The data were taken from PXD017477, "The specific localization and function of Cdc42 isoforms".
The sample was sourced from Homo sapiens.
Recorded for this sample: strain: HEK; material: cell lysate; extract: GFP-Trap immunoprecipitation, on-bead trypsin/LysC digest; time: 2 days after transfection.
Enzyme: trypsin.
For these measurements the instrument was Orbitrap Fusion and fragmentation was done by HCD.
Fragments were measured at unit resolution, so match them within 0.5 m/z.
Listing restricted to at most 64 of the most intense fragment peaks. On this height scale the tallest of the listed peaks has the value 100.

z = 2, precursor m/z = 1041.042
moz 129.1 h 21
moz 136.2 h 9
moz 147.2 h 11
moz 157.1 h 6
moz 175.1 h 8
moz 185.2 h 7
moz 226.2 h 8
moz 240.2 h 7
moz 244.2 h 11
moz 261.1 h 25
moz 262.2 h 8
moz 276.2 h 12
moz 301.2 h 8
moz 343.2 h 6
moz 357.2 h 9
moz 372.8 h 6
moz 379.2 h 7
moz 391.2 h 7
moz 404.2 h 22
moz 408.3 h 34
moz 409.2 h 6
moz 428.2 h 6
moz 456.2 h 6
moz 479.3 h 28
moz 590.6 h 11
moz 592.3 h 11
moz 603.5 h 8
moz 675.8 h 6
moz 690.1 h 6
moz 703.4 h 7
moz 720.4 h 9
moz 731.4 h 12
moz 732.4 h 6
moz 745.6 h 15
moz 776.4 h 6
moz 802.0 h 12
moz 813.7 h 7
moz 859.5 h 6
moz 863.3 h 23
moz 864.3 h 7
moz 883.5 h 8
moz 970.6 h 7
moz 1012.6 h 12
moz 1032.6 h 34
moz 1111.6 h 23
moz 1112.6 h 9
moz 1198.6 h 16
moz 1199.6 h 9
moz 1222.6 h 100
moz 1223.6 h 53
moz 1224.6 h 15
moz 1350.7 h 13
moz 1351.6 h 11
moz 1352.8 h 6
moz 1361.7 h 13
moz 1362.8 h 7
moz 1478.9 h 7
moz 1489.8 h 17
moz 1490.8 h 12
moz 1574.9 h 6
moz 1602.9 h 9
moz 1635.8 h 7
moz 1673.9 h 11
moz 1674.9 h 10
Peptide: VAQGIREEEVSYQLAFNK
Reliability: confident, 99%
PTMs: none; Elemental formula: C92H145N25O30; Explained intensity: 44%; Protein's organism: Homo sapiens; Measured neutral mass: 2080.069 Da; Order not shown by the fragments: V1-E9, S11-Y12
Ions assigned: 129.1 = y1-H2O, 136.2 = imm. Y, 147.2 = y1, 244.2 = y2-NH3, 261.1 = y2, 391.2 = y3-NH3, 408.3 = y3, 409.2 = y3 M+1, 479.3 = y4, 592.3 = y5, 703.4 = y6-NH3, 720.4 = y6, 745.6 = b13^2+, 802.0 = b14^2+, 883.5 = y7 or b8, 970.6 = y8, 1012.6 = b9, 1111.6 = b10, 1112.6 = b10 M+1, 1198.6 = y10 or b11, 1361.7 = b12, 1362.8 = b12 M+1, 1489.8 = b13, 1490.8 = b13 M+1, 1574.9 = a14, 1602.9 = b14, 1673.9 = b15, 1674.9 = b15 M+1